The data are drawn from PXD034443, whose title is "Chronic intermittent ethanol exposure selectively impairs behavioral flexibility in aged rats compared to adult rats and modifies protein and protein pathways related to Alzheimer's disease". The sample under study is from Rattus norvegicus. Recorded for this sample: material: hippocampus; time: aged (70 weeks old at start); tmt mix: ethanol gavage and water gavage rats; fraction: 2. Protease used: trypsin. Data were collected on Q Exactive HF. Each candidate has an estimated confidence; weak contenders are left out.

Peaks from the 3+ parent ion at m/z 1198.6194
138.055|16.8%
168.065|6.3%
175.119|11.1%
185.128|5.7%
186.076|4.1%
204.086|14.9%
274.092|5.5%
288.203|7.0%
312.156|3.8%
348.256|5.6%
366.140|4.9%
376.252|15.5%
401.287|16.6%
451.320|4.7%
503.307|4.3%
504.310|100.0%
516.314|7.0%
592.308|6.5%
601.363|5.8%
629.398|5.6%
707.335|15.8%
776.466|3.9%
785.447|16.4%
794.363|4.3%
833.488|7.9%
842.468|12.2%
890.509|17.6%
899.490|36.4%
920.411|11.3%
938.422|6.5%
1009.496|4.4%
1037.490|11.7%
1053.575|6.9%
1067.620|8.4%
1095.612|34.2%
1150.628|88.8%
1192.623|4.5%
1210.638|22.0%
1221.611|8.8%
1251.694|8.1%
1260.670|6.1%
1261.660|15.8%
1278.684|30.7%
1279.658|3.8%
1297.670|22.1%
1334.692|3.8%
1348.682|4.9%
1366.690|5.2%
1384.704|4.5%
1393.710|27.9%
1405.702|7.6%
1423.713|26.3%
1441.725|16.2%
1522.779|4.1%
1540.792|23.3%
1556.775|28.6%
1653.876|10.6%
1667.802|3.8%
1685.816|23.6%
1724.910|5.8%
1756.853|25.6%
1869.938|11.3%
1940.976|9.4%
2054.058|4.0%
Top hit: [+304.2071]-AQPPSGGPVN[+0.9840]SSGVLALAEYDQPYGGFLDILR, 99%
Intensity explained: 82%
Taxon: Rattus norvegicus
Neutral mass: 3592.836 Da
Order taken from the database: P4-S5, P8-V9
Marked peaks: {"y1": 175.119, "internal LA": 185.128, "y2": 288.203, "internal PVN[+0.9840]": 312.156, "a1": 348.256, "b1": 376.252, "y3": 401.287, "b2": 504.310, "y4": 516.314, "b3": 601.363, "y5": 629.398, "y6": 776.466, "b5": 785.447, "y7": 833.488, "b6": 842.468, "y8": 890.509, "b7": 899.490, "y9": 1053.575, "a9": 1067.620, "b9": 1095.612, "y10": 1150.628, "b10": 1210.638, "y11-H2O": 1260.670, "y11-NH3": 1261.660, "y11": 1278.684, "b11-H2O": 1279.658, "b11": 1297.670, "b12-H2O": 1366.690, "b12": 1384.704, "y12": 1393.710, "b13-H2O": 1423.713, "b13": 1441.725, "b14-H2O": 1522.779, "b14": 1540.792, "y13": 1556.775, "b15": 1653.876, "y14-H2O": 1667.802, "y14": 1685.816, "b16": 1724.910, "y15": 1756.853, "y16": 1869.938, "y17": 1940.976, "y18": 2054.058}